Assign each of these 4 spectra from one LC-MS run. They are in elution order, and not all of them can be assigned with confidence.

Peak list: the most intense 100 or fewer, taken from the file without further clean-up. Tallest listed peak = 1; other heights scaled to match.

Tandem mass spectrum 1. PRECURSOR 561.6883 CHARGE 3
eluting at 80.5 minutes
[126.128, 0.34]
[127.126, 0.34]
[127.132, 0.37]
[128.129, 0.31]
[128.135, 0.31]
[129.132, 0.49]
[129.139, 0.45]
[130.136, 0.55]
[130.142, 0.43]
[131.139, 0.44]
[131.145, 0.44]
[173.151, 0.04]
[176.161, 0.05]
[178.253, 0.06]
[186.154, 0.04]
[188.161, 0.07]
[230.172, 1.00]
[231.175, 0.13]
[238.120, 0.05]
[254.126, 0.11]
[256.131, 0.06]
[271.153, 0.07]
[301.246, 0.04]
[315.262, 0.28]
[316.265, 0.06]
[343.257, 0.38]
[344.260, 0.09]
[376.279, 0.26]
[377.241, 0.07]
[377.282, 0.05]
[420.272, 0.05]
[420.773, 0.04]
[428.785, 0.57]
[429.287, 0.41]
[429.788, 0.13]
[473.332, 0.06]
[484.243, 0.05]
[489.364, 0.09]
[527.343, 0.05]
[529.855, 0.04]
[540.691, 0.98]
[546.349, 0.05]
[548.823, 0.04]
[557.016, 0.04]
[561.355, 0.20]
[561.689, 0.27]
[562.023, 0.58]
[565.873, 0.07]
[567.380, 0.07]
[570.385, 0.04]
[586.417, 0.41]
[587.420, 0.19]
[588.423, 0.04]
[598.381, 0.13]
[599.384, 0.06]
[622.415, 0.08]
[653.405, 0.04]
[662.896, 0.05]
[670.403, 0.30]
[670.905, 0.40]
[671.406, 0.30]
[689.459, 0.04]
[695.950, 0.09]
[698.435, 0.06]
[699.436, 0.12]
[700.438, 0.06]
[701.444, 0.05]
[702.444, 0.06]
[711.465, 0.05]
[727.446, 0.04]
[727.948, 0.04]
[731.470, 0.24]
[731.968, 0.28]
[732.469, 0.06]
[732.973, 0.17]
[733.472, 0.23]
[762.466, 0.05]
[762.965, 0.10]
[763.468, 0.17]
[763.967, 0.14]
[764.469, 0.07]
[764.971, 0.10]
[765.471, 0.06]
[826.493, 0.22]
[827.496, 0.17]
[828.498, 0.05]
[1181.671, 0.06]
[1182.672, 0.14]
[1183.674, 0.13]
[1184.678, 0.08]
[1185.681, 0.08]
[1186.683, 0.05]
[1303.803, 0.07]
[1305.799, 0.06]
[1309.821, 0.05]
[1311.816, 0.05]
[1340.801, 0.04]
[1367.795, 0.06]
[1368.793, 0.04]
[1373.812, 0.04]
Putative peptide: (+229.16)-LPSALDNRPLK(+229.16) with an M+1 precursor
Certainty: 99%
Molecular formula: C70[13C]8H134N18[15N]2O20
Monoisotopic mass: 1681.0292 Da
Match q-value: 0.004
Protein match: UvrABC system protein B (uvrB, B8FYX8)
Peak annotations:
* 126.13 = reporter
* 127.13 = reporter
* 127.13 = reporter
* 128.13 = reporter
* 128.14 = reporter
* 129.13 = reporter
* 129.14 = reporter
* 130.14 = reporter
* 130.14 = reporter
* 131.14 = reporter
* 131.15 = reporter
* 230.17 = tag ion
* 231.18 = tag ion isotope
* 238.12 = int. PSA-H2O
* 256.13 = int. PSA
* 315.26 = a1+
* 316.27 = a1+ isotope
* 343.26 = b1+
* 344.26 = b1+ isotope
* 376.28 = y1+
* 377.28 = y1+ isotope
* 420.27 = y5-NH3++
* 420.77 = y5-NH3++ isotope
* 428.79 = y5++
* 429.29 = y5++ isotope
* 429.79 = y5++ 2nd isotope
* 484.24 = int. PSALD
* 489.36 = y2+
* 527.34 = b3+
* 548.82 = b8++
* 561.36 = parent+++
* 561.69 = parent+++ isotope
* 570.39 = a4+
* 586.42 = y3+
* 587.42 = y3+ isotope
* 588.42 = y3+ 2nd isotope
* 598.38 = b4+
* 599.38 = b4+ isotope
* 670.40 = y10++
* 670.91 = y10++ isotope
* 671.41 = y10++ 2nd isotope
* 711.47 = b5+
* 826.49 = b6+
* 827.50 = b6+ isotope
* 828.50 = b6+ 2nd isotope

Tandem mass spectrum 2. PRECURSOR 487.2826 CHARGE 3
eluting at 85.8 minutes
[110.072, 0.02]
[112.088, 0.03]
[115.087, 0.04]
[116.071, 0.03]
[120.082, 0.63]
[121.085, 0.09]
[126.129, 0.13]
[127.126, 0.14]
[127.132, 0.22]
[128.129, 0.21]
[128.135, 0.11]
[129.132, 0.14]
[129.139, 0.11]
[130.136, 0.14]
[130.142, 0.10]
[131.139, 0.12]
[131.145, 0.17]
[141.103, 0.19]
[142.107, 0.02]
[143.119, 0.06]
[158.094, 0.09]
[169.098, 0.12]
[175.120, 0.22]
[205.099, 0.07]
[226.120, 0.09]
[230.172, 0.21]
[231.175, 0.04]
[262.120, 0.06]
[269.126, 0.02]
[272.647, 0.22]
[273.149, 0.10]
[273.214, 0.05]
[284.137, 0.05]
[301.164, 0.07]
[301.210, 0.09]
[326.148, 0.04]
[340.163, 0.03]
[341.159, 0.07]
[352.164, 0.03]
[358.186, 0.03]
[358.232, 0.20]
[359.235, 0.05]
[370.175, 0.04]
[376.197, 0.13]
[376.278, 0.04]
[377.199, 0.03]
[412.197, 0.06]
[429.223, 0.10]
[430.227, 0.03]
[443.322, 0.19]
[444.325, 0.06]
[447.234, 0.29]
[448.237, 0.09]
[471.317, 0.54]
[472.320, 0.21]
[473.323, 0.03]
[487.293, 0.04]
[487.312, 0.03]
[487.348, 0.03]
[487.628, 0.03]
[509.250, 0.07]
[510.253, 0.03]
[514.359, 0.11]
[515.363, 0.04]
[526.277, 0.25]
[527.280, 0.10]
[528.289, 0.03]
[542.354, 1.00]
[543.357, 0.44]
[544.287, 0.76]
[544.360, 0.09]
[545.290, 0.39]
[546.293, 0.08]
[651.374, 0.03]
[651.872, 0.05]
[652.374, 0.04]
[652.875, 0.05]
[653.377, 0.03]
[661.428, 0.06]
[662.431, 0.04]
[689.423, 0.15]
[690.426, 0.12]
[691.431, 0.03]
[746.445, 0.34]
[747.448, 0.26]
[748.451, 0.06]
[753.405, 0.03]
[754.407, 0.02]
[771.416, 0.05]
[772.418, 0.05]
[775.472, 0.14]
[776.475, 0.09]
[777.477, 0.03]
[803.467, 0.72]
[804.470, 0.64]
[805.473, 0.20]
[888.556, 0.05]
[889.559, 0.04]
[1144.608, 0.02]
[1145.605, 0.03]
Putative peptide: unknown

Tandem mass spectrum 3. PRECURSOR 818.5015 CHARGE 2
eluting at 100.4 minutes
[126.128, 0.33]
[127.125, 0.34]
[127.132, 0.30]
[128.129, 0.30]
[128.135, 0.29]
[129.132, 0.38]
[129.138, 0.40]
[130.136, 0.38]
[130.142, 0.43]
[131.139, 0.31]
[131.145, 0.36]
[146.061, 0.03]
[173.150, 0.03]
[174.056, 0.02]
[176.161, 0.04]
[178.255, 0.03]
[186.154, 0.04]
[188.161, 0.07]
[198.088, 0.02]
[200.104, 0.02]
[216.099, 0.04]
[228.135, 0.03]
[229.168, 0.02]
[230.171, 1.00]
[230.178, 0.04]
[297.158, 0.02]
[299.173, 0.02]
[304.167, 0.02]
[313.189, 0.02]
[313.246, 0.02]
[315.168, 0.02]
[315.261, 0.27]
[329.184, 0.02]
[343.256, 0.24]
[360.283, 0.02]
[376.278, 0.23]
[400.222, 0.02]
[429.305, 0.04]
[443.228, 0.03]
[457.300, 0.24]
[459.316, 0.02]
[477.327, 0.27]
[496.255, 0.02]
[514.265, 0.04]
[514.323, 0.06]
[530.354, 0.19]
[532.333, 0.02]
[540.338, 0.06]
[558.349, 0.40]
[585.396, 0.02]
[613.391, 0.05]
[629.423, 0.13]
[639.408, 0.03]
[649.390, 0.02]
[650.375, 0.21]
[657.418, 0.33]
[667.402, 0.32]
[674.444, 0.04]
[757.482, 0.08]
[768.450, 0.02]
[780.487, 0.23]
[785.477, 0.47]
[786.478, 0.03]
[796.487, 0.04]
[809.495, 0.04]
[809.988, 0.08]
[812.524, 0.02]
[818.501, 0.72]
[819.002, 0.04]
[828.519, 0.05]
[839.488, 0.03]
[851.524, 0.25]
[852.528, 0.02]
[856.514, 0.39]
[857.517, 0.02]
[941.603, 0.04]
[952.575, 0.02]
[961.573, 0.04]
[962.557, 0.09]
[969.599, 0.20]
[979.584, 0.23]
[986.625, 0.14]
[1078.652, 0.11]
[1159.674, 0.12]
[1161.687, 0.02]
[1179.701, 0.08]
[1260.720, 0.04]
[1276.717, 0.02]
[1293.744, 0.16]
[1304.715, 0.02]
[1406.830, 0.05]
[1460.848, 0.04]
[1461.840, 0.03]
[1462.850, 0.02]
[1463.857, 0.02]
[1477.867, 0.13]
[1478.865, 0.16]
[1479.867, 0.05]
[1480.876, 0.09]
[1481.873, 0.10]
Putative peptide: (+229.16)-INTVQALW(+3.99)TK(+229.16)
Certainty: 90%
Molecular formula: C69[13C]8H128N16[15N]2O20
Monoisotopic mass: 1634.9761 Da
Precursor mass error: +7.5 ppm
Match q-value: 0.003
Protein match: Chaperone protein HtpG (htpG, Q24VT7)
Peak annotations:
* 126.13 = reporter
* 127.13 = reporter
* 127.13 = reporter
* 128.13 = reporter
* 128.14 = reporter
* 129.13 = reporter
* 129.14 = reporter
* 130.14 = reporter
* 130.14 = reporter
* 131.14 = reporter
* 131.15 = reporter
* 198.09 = int. NT-H2O
* 200.10 = int. QA
* 216.10 = int. NT
* 228.14 = int. VQ
* 230.17 = tag ion
* 297.16 = int. NTV-H2O
* 299.17 = int. VQA
* 304.17 = int. LW(+3.99)
* 313.19 = int. QAL
* 315.17 = int. NTV
* 315.26 = a1+
* 329.18 = int. TVQ
* 343.26 = b1+
* 376.28 = y1+
* 400.22 = int. TVQA
* 429.31 = a2+
* 443.23 = int. NTVQ
* 457.30 = b2+
* 459.32 = y2-H2O+
* 477.33 = y2+
* 530.35 = a3+
* 540.34 = b3-H2O+
* 558.35 = b3+
* 629.42 = a4+
* 639.41 = b4-H2O+
* 649.39 = y3-H2O+
* 650.38 = y3-NH3+
* 657.42 = b4+
* 667.40 = y3+
* 757.48 = a5+
* 768.45 = b5-NH3+
* 780.49 = y4+
* 785.48 = b5+
* 786.48 = b5+ isotope
* 809.50 = parent-H2O++
* 809.99 = parent-NH3++
* 818.50 = parent++
* 819.00 = parent++ isotope
* 828.52 = a6+
* 839.49 = b6-NH3+
* 851.52 = y5+
* 852.53 = y5+ isotope
* 856.51 = b6+
* 857.52 = b6+ isotope
* 941.60 = a7+
* 952.58 = b7-NH3+
* 961.57 = y6-H2O+
* 962.56 = y6-NH3+
* 969.60 = b7+
* 979.58 = y6+
* 1078.65 = y7+
* 1159.67 = b8+
* 1161.69 = y8-H2O+
* 1179.70 = y8+
* 1260.72 = b9+
* 1276.72 = y9-NH3+
* 1293.74 = y9+

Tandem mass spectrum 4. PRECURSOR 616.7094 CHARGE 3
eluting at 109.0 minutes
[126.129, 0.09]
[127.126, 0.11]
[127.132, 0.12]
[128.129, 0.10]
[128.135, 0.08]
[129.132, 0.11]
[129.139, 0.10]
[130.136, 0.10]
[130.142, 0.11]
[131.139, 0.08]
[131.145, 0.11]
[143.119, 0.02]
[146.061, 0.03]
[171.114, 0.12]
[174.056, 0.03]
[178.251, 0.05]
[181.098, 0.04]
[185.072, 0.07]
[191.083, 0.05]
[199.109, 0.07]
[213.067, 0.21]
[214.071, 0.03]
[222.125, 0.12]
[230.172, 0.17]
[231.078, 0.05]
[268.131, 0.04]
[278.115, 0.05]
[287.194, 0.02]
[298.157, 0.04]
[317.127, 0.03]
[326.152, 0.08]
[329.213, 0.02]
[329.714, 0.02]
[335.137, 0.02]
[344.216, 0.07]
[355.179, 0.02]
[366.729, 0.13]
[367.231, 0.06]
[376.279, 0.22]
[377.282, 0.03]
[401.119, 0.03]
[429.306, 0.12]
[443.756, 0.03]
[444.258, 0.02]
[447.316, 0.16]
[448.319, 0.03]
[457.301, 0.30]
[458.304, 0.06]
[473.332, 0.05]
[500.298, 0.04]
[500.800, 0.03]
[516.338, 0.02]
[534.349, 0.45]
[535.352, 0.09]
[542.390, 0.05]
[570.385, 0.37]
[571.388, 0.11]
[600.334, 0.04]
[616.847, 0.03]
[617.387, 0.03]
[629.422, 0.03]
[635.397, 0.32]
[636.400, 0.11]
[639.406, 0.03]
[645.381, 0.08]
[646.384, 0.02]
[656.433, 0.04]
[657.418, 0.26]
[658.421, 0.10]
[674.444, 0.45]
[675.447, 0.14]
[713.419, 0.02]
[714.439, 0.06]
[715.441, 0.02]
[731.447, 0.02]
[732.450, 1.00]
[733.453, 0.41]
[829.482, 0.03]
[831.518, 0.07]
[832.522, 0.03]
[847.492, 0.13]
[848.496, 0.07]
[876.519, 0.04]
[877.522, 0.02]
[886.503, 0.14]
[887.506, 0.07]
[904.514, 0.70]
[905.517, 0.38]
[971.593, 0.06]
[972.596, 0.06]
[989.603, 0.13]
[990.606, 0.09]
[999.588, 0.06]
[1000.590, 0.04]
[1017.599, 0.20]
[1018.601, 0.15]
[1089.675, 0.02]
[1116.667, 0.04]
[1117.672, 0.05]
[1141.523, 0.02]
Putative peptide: (+229.16)-GGILSW(+3.99)GIVPTSAK(+229.16)
Certainty: 90%
Molecular formula: C79[13C]8H144N18[15N]2O23
Monoisotopic mass: 1847.0922 Da
Precursor mass error: +7.6 ppm
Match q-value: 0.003
Protein match: Methionine synthase (Dhaf_2318, B8FTB5)
Peak annotations:
* 126.13 = reporter
* 127.13 = reporter
* 127.13 = reporter
* 128.13 = reporter
* 128.14 = reporter
* 129.13 = reporter
* 129.14 = reporter
* 130.14 = reporter
* 130.14 = reporter
* 131.14 = reporter
* 131.15 = reporter
* 143.12 = int. GI-CO
* 171.11 = int. GI
* 181.10 = int. PT-H2O
* 199.11 = int. PT
* 230.17 = tag ion
* 278.12 = int. SW(+3.99)
* 287.19 = b1+
* 317.13 = int. SW(+3.99)G-H2O
* 335.14 = int. SW(+3.99)G
* 344.22 = b2+
* 366.73 = y5++
* 367.23 = y5++ isotope
* 376.28 = y1+
* 377.28 = y1+ isotope
* 429.31 = a3+
* 447.32 = y2+
* 448.32 = y2+ isotope
* 457.30 = b3+
* 458.30 = b3+ isotope
* 516.34 = y3-H2O+
* 534.35 = y3+
* 535.35 = y3+ isotope
* 542.39 = a4+
* 570.39 = b4+
* 571.39 = b4+ isotope
* 617.39 = y4-H2O+
* 629.42 = a5+
* 635.40 = y4+
* 636.40 = y4+ isotope
* 639.41 = b5-H2O+
* 657.42 = b5+
* 658.42 = b5+ isotope
* 714.44 = y5-H2O+
* 715.44 = y5-H2O+ isotope
* 732.45 = y5+
* 733.45 = y5+ isotope
* 829.48 = b6-H2O+
* 831.52 = y6+
* 832.52 = y6+ isotope
* 847.49 = b6+
* 848.50 = b6+ isotope
* 876.52 = a7+
* 877.52 = a7+ isotope
* 886.50 = b7-H2O+
* 887.51 = b7-H2O+ isotope
* 904.51 = b7+
* 905.52 = b7+ isotope
* 989.60 = a8+
* 990.61 = a8+ isotope
* 999.59 = b8-H2O+
* 1000.59 = b8-H2O+ isotope
* 1017.60 = b8+
* 1018.60 = b8+ isotope
* 1116.67 = b9+

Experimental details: Sampled organism(s): Desulfitobacterium hafniense DCB-2. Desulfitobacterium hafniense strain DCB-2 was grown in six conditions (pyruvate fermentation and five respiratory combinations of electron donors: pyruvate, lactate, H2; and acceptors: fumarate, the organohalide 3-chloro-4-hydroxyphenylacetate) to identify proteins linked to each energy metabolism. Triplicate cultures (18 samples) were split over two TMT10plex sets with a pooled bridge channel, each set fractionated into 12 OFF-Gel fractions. The sample: strain: DCB-2; material: cells; extract: OFF-Gel peptide fraction; fraction: 12. Enzyme: trypsin. Setup: Orbitrap Fusion Lumos, HCD.